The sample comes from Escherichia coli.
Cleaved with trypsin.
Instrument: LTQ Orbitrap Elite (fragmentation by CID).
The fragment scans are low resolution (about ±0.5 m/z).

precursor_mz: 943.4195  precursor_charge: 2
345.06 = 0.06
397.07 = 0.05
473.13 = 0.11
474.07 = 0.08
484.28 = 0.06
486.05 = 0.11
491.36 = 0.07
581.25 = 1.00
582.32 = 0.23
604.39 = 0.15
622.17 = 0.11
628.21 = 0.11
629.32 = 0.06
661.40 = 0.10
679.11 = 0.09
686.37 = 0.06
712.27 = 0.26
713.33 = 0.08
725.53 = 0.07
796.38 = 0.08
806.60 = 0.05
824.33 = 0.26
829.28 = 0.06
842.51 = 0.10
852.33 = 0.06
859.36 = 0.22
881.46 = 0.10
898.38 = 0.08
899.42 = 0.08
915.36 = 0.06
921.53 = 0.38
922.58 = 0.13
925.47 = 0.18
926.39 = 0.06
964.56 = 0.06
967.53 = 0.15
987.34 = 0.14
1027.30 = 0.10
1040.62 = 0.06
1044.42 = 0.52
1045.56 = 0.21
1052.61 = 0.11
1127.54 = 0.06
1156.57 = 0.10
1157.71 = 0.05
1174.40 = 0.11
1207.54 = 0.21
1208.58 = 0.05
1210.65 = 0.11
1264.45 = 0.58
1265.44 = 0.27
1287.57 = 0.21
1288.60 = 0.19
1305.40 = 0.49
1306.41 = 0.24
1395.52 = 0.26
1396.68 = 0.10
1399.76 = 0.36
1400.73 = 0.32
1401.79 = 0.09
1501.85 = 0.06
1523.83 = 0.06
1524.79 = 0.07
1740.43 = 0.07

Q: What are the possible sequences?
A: GSFAGAMGYGQFMPSSYK - 99%

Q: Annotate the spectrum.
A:
* 345.06 = b4-H2O
* 397.07 = y3
* 473.13 = b6-H2O
* 484.28 = y4
* 491.36 = b6
* 581.25 = y5
* 582.32 = y5 13C
* 604.39 = y10 2+
* 622.17 = b7
* 679.11 = b8
* 712.27 = y6
* 713.33 = y6 13C
* 824.33 = b9-H2O
* 859.36 = y7
* 899.42 = b10
* 915.36 = y17 2+
* 987.34 = y8
* 1027.30 = b11
* 1044.42 = y9
* 1045.56 = y9 13C
* 1174.40 = b12
* 1207.54 = y10
* 1208.58 = y10 13C
* 1264.45 = y11
* 1265.44 = y11 13C
* 1305.40 = b13
* 1306.41 = b13 13C
* 1395.52 = y12
* 1396.68 = y12 13C

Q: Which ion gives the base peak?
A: m/z 581.25 is assigned as y5, that is, the last 5 residues (PSSYK), charge 1+.